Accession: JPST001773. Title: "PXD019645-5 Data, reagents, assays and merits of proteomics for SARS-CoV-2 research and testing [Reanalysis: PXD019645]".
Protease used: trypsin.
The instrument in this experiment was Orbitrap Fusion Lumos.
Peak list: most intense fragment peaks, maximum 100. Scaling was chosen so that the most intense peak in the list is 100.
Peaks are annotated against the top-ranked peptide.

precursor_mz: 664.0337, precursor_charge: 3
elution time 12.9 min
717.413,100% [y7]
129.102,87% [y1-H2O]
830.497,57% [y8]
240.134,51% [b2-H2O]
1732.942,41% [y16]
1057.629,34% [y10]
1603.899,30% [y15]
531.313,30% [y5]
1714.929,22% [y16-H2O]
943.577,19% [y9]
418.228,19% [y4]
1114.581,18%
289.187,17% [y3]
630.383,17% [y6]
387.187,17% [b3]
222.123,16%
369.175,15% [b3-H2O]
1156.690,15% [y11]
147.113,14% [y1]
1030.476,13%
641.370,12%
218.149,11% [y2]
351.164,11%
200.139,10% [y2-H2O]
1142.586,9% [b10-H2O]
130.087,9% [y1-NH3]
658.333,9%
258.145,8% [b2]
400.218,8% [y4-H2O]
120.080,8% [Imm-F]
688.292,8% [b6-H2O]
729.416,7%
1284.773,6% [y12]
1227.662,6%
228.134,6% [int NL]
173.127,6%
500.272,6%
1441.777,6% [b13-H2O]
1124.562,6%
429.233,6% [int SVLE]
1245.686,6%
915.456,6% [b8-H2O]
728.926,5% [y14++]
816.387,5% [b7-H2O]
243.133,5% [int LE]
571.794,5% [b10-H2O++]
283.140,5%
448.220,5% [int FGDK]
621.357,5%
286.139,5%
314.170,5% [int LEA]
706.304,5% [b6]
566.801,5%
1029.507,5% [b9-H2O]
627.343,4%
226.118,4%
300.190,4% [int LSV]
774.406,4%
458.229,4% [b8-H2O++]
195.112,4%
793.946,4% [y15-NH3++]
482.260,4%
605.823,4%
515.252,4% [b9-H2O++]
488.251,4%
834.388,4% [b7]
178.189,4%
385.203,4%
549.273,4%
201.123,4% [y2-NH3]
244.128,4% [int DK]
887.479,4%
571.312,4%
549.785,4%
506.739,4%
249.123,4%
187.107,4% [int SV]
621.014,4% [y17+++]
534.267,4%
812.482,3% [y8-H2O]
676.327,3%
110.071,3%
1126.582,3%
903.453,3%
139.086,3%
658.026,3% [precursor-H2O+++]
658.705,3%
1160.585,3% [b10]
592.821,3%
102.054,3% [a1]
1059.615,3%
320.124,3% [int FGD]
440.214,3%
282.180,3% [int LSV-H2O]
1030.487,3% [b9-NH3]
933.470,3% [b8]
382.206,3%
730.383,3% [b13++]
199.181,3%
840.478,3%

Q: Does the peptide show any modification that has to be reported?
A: No, there is none to report.

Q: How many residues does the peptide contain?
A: 18 residues long.

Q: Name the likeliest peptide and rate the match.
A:
* EKEFGDKVNLLSVLEAAK: very high